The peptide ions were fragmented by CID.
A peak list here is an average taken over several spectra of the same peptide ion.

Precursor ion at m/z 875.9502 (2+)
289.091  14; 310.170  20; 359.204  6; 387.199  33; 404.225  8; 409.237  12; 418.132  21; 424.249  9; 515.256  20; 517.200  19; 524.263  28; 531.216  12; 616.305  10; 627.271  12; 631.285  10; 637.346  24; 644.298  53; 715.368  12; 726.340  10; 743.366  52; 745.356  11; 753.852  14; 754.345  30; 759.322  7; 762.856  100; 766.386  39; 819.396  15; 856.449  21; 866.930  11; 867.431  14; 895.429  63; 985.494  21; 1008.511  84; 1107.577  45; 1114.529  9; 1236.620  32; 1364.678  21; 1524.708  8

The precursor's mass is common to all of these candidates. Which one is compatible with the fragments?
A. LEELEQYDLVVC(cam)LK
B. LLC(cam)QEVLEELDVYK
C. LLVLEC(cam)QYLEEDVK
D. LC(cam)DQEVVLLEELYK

B: LLC(cam)QEVLEELDVYK.

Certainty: 0.99
Matched peaks:
- y_2, 310.170
- y_3, 409.237
- y_4, 524.263
- y_5, 637.346
- y_6, 766.386
- y_7, 895.429
- y_8, 1008.511
- y_9, 1107.577
- y_10, 1236.620
- y_11, 1364.678
- y_12, 1524.708
- y_12(2+), 762.856
- y_13(2+), 819.396
- b_3, 387.199
- b_4, 515.256
- b_5, 644.298
- b_6, 743.366
- b_7, 856.449
- b_8, 985.494
- b_9, 1114.529
- y_12-H2O(2+), 753.852
- y_12-NH3(2+), 754.345
- b_5-NH3, 627.271
- b_6-NH3, 726.340
- a_3, 359.204
- a_5, 616.305
- a_6, 715.368
- precursor-H2O(2+), 866.930
- precursor-NH3(2+), 867.431
- C(cam)Q internal, 289.091
- C(cam)QE internal, 418.132
- C(cam)QEV internal, 517.200
- LC(cam)QE internal, 531.216